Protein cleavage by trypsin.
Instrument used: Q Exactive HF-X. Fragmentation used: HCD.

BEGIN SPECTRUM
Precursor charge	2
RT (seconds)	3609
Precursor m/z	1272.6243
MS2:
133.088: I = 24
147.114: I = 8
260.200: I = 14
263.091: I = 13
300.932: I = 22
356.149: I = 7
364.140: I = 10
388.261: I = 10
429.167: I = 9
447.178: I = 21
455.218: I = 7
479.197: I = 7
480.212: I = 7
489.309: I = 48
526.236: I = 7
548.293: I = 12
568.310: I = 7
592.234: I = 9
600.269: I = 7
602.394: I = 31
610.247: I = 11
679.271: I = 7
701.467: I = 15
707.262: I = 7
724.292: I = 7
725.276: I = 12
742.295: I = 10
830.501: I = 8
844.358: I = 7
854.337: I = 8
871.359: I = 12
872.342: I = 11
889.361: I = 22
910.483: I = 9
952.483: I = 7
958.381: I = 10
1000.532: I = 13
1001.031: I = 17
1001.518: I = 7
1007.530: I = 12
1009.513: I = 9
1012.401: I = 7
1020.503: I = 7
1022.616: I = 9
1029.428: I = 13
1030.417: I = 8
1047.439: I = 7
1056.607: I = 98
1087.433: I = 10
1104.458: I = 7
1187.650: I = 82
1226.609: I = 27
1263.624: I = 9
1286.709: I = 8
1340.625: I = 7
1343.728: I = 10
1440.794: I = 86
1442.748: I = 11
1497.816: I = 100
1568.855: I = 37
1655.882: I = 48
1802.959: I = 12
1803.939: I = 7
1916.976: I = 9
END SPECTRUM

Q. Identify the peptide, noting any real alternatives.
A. MMTTYNFSAGPGVMPEEVITQIK [0.99]

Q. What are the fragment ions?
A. 147.114 -> y1 | 260.200 -> y2 | 263.091 -> b2 | 356.149 -> internal PEE | 364.140 -> b3 | 388.261 -> y3 | 447.178 -> b4-H2O | 455.218 -> internal PEEV | 480.212 -> internal TTYN | 489.309 -> y4 | 526.236 -> internal TYNF | 602.394 -> y5 | 610.247 -> b5-H2O | 701.467 -> y6 | 724.292 -> b6-H2O | 725.276 -> b6-NH3 | 742.295 -> b6 | 830.501 -> y7 | 871.359 -> b7-H2O | 872.342 -> b7-NH3 | 889.361 -> b7 | 958.381 -> b8-H2O | 1029.428 -> b9-H2O | 1030.417 -> b9-NH3 | 1047.439 -> b9 | 1056.607 -> y9 | 1087.433 -> b10-NH3 | 1104.458 -> b10 | 1187.650 -> y10 | 1263.624 -> prec-H2O++ | 1286.709 -> y11 | 1343.728 -> y12 | 1440.794 -> y13 | 1497.816 -> y14 | 1568.855 -> y15 | 1655.882 -> y16 | 1802.959 -> y17

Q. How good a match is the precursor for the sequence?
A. The calculated m/z comes out at 1272.6128, for an error of +9.1 ppm.